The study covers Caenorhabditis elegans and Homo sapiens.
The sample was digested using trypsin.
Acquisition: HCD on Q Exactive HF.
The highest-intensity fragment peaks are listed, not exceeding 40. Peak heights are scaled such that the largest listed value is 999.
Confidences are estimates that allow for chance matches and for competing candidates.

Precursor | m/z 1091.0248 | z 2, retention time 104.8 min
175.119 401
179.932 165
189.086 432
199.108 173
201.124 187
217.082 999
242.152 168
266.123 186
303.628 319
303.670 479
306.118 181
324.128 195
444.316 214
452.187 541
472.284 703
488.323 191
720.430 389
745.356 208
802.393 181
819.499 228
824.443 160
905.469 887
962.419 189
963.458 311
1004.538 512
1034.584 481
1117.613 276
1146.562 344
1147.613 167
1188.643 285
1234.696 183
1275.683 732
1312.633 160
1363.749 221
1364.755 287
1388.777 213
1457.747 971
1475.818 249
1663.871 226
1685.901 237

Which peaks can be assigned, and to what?
y1 +R (175.119) | y4 +LSL (488.323) | y8 (905.469) | y9 +V (1004.538) | y10 +L (1117.613) | y11 +A (1188.643) | y12 +S (1275.683) | y13 +L (1388.777) | y14 +S (1475.818) | y16 +ST (1663.871)

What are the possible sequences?
1) DDASESTSLSALVTNSDLSLR - 99%

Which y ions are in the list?
y1, y4, y8, y9, y10, y11, y12, y13, y14 and y16.

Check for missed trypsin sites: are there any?
None present.

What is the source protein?
FGFR1 oncogene partner 2 (FGFR1OP2, Q9NVK5, Homo sapiens), residues 231 to 251.